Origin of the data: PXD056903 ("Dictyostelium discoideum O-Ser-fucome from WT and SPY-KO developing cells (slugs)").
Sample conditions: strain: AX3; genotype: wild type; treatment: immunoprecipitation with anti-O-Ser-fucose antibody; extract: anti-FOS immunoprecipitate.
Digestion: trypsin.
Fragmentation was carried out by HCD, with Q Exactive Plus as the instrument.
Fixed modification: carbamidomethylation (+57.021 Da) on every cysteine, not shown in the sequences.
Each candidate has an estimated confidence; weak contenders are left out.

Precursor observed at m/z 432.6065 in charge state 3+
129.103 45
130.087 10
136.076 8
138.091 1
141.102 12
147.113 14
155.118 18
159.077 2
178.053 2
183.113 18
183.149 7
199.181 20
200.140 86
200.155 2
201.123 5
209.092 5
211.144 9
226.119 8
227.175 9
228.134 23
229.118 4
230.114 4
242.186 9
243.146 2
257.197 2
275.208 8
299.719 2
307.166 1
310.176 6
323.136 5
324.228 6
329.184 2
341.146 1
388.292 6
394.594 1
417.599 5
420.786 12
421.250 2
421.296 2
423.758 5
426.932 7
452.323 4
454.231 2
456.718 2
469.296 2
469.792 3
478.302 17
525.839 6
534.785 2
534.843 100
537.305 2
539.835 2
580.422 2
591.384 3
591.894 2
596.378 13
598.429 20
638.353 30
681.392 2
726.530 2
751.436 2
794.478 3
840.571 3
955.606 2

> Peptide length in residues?
11 residues.

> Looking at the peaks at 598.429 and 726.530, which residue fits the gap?
The residue matching the gap of 128.101 is lysine (K), residue mass 128.095.

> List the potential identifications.
NILDNKPILKK - almost certain, 99%

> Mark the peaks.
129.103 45 y1-H2O
130.087 10 y1-NH3
136.076 8 none
138.091 1 none
141.102 12 none
147.113 14 y1
155.118 18 none
159.077 2 none
178.053 2 none
183.113 18 none
183.149 7 internal PI-CO
199.181 20 internal IL-CO
200.140 86 a2
200.155 2 none
201.123 5 internal LD-CO
209.092 5 none
211.144 9 internal PI
226.119 8 none
227.175 9 internal IL
228.134 23 b2
229.118 4 internal LD
230.114 4 none
242.186 9 internal LK
243.146 2 internal NK
257.197 2 y2-H2O
275.208 8 y2
299.719 2 y5^2+
307.166 1 none
310.176 6 none
323.136 5 none
324.228 6 internal PIL
329.184 2 none
341.146 1 none
388.292 6 y3
394.594 1 y10^3+
417.599 5 none
420.786 12 y7^2+
421.250 2 none
421.296 2 none
423.758 5 none
426.932 7 parent-NH3^3+
452.323 4 internal KPIL
454.231 2 none
456.718 2 none
469.296 2 y8-H2O^2+
469.792 3 y8-NH3^2+
478.302 17 y8^2+
525.839 6 y9-H2O^2+
534.785 2 none
534.843 100 y9^2+
537.305 2 none
539.835 2 none
580.422 2 none
591.384 3 y10^2+
591.894 2 none
596.378 13 none
598.429 20 y5
638.353 30 none
681.392 2 none
726.530 2 y6
751.436 2 none
794.478 3 none
840.571 3 y7
955.606 2 none